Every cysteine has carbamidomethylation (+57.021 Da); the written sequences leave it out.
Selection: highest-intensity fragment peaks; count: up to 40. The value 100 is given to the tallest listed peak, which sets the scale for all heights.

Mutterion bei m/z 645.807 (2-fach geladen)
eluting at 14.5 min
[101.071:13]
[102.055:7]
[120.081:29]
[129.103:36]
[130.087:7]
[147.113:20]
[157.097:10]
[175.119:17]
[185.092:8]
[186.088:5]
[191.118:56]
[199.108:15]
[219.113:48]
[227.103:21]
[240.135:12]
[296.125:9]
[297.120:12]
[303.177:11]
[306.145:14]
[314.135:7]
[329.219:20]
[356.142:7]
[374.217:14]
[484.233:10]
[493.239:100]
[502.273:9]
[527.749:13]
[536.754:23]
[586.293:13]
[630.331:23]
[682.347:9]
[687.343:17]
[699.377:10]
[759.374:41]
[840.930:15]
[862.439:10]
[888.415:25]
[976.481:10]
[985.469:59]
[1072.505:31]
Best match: AFSPEEQQAQR
P(correct): 99%
Elemental formula: C54H83N17O20
Calculated mass: 1289.6000 Da
Intensity explained: 76%
Bond coverage: 9 of 10
Protein match: Cell surface hyaluronidase CEMIP2 (CEMIP2, Q9UHN6)
Species: Homo sapiens
Precursor neutral mass: 1289.599 Da
Order not shown by the fragments: A1-F2
What each peak is: 101.071: immonium Q | 102.055: immonium E | 120.081: immonium F | 157.097: internal SP-CO | 175.119: y1 | 185.092: internal SP | 191.118: a2 | 199.108: internal PE-CO | 219.113: b2 | 227.103: internal PE | 296.125: internal SPE-H2O | 303.177: y2 | 306.145: b3 | 314.135: internal SPE | 356.142: internal PEE | 374.217: y3 | 484.233: y8-H2O 2+ | 493.239: y8 2+ | 502.273: y4 | 527.749: y9-H2O 2+ | 536.754: y9 2+ | 630.331: y5 | 759.374: y6 | 888.415: y7 | 985.469: y8 | 1072.505: y9

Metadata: The sample material stems from Homo sapiens. Experimental condition: run type: fraction series; strain: Hep3B; material: cells; health: hepatocellular carcinoma; method: Q Exactive, data-dependent LC-MS/MS; fraction: fraction 17. Dissociation method: HCD.